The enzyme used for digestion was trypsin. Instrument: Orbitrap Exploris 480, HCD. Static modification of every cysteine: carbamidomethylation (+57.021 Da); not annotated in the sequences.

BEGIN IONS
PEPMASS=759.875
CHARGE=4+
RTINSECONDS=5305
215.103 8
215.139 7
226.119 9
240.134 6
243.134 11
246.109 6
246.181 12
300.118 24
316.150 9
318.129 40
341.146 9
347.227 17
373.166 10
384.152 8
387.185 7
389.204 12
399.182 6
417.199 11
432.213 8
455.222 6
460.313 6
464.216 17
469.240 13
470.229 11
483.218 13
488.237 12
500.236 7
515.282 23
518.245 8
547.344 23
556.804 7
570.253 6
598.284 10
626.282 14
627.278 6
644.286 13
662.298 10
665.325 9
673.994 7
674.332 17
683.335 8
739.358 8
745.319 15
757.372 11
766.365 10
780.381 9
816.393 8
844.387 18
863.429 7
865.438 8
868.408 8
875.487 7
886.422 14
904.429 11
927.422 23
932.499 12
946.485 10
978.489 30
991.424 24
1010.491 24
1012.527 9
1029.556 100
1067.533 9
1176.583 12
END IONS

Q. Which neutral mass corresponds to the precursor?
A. Mass (neutral) 3035.471 Da, computed as (m/z − 1.00728) × 4.

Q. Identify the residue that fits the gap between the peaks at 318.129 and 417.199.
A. The residue matching the gap of 99.070 is valine (V), residue mass 99.068.

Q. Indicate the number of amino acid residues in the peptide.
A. Residues: 28.

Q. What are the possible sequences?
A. TTDVTGSIELPQDKEM[Oxidation]VM[Oxidation]PGDNVSITVK
Probability: 0.99
Alternatives: none in contention

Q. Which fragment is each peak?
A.
246.181	y(2)
347.227	y(3)
460.313	y(4)
547.344	y(5)
875.487	y(8)
932.499	y(9)
1029.556	y(10)
515.282	y(10)++
1176.583	y(11)
1010.491	y(18)++
673.994	y(18)+++
318.129	b(3)
417.199	b(4)
518.245	b(5)
662.298	b(7)
904.429	b(9)
1012.527	y(10)-NH3
978.489	y(18)-CH4SO++
300.118	b(3)-H2O
399.182	b(4)-H2O
500.236	b(5)-H2O
644.286	b(7)-H2O
757.372	b(8)-H2O
886.422	b(9)-H2O
389.204	a(4)
215.103	internal DV
215.139	internal IT
226.119	internal PQ
243.134	internal IE
246.109	internal TGS
316.150	internal TDV
341.146	internal PQD
384.152	internal PGDN
387.185	internal GSIE
469.240	internal PQDK
483.218	internal PGDNV
570.253	internal PGDNVS
598.284	internal PQDKE
745.319	internal PQDKEM[Oxidation]
674.332	y(18)+++ isotope